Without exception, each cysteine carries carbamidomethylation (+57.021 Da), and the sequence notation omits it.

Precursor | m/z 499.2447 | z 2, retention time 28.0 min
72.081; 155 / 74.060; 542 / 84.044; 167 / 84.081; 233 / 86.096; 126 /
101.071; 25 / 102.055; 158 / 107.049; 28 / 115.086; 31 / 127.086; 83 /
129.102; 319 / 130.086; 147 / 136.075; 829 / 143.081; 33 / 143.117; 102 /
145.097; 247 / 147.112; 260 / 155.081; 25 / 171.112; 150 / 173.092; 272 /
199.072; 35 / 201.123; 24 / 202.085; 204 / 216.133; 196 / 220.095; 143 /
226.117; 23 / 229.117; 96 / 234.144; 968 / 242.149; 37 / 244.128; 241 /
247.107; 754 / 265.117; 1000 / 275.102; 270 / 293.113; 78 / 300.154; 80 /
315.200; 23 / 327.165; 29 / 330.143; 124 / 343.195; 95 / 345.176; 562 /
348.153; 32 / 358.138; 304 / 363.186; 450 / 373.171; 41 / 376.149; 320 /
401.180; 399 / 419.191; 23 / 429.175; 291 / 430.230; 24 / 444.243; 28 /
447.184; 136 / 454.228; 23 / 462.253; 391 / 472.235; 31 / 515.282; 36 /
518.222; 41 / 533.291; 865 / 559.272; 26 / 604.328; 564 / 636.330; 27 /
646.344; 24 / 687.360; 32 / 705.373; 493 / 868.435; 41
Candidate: EYTAAVESK
Reliability: near certain, 99%
Modified residues: none; Monoisotopic mass: 996.4764 Da; Mass error: -1.5 ppm; Explained intensity: 79%; Bonds covered: 8 of 8; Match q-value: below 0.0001; Taxon: Mytilus edulis; Precursor neutral mass: 996.475 Da; Order taken from the database: none
Peak labels: V immonium = 72.08, T immonium = 74.06, E-H2O immonium = 84.04, K-NH3 immonium = 84.08, a1 = 102.06, AA-CO internal = 115.09, y1-H2O = 129.10, y1-NH3 = 130.09, Y immonium = 136.08, AA internal = 143.08, AV-CO internal = 143.12, TA-CO internal = 145.10, y1 = 147.11, TA-H2O internal = 155.08, AV internal = 171.11, TA internal = 173.09, VE-CO internal = 201.12, y2-H2O = 216.13, TAA-H2O internal = 226.12, VE internal = 229.12, y2 = 234.14, AAV internal = 242.15, TAA internal = 244.13, a2 = 265.12, b2-H2O = 275.10, b2 = 293.11, AVE internal = 300.15, TAAV internal = 343.20, y3-H2O = 345.18, y3 = 363.19, b3-H2O = 376.15, y4-H2O = 444.24, b4-H2O = 447.18, y4 = 462.25, y5-H2O = 515.28, b5-H2O = 518.22, y5 = 533.29, y6 = 604.33, y7-H2O = 687.36, y7 = 705.37, y8 = 868.44

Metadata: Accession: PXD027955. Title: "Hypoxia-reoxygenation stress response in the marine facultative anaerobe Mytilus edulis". Source organism: Mytilus edulis. Peptides were produced with trypsin as the protease. Note that the instrument was Q Exactive.